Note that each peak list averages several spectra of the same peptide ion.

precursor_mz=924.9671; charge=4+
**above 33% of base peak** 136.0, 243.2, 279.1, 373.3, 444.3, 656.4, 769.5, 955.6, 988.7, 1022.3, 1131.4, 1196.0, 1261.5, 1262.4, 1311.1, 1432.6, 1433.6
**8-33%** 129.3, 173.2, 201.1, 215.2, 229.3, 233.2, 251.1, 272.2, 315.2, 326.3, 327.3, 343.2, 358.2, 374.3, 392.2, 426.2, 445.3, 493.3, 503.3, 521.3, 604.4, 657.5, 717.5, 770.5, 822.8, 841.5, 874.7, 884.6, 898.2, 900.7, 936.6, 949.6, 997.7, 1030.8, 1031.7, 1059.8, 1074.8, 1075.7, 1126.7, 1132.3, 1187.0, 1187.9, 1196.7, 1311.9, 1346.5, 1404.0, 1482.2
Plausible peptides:
* YDLELTVGDAVMENSFLRPLGHLELDLPDAPEK (confident, 99%)
Modifications: none; Formula: C165H258N40O54S; Calculated monoisotopic mass: 3695.8393 Da; Residues the ladder does not order: Y1-D2, N14-S15, F16-L17, P19-L23, P28-D29, P31-K33
Assignments: 373.3: y3 | 444.3: y4 | 656.4: y6 | 769.5: y7 | 884.6: y8 | 997.7: y9 | 1126.7: y10 | 822.8: y15++ | 900.7: y16++ | 1030.8: y18++ | 1131.4: y20++ | 1196.0: y21++ | 1261.5: y22++ | 841.5: y22+++ | 1311.1: y23++ | 1346.5: y24++ | 898.2: y24+++ | 1404.0: y25++ | 936.6: y25+++ | 1432.6: y26++ | 955.6: y26+++ | 1482.2: y27++ | 1022.3: y28+++ | 1059.8: y29+++ | 279.1: b2 | 392.2: b3 | 521.3: b4 | 949.6: b17++ | 426.2: y4-H2O | 503.3: b4-H2O | 251.1: a2 | 493.3: a4 | 136.0: immonium Y | 445.3: y4 iso1 | 657.5: y6 iso1 | 770.5: y7 iso1

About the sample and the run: The sample was sourced from Zea mays. Fragmentation type: HCD. The fragment scans are low resolution (about ±0.5 m/z).